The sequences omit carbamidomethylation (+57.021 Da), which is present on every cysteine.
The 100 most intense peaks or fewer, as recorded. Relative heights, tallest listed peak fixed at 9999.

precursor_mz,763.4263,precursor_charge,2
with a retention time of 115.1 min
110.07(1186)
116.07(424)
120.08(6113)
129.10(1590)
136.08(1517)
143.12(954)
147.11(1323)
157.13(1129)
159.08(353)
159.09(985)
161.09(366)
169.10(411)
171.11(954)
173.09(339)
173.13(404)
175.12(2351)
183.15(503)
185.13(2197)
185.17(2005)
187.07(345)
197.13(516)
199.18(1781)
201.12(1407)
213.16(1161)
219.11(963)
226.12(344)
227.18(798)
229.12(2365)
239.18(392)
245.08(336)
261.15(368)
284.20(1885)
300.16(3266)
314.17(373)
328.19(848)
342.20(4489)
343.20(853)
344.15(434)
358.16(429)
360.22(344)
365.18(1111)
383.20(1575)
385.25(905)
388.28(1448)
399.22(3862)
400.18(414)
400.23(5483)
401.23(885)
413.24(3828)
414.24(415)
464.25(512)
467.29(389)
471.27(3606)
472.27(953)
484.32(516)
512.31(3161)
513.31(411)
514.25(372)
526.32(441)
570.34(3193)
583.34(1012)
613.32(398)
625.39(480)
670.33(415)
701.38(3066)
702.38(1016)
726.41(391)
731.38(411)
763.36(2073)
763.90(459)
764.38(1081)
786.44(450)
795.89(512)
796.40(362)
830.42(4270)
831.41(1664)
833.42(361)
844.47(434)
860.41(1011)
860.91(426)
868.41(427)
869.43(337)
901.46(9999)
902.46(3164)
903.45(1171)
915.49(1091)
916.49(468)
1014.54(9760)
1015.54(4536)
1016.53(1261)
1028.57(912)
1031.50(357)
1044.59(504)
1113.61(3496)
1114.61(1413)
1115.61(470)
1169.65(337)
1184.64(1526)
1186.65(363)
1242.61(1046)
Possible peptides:
#1 LDLAVIAEMVAPGAR (prob. 99%)
Modifications: none
Intensity explained: 65%
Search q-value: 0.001
Protein: Methionine biosynthesis protein MetW (metW, A0ABX6EHW7)
Measured neutral mass: 1524.838 Da
Peaks accounted for: 143.12 internal AV-CO, 157.13 internal LA-CO, 169.10 internal AP, 171.11 internal AV, 175.12 y1, 185.13 internal LA, 185.17 internal VI-CO, 201.12 a2, 213.16 internal VI, 226.12 internal APG, 229.12 b2, 284.20 internal LAV, 300.16 internal DLA, 314.17 internal IAE, 342.20 b3, 383.20 y4-NH3, 385.25 a4, 399.22 internal DLAV, 400.23 y4, 401.23 y4 isotope, 413.24 b4, 414.24 b4 isotope, 471.27 y5, 472.27 y5 isotope, 512.31 b5, 513.31 b5 isotope, 570.34 y6, 625.39 b6, 701.38 y7, 702.38 y7 isotope, 830.42 y8, 901.46 y9, 902.46 y9 isotope, 1014.54 y10, 1015.54 y10 isotope, 1113.61 y11, 1184.64 y12

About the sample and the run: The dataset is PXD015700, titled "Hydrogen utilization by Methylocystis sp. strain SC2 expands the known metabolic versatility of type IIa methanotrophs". Sample source (organism): Methylocystis hydrogenophila. Experimental condition: strain: SC2; material: cells. Digestion of the proteins employed trypsin. Instrument | Q Exactive.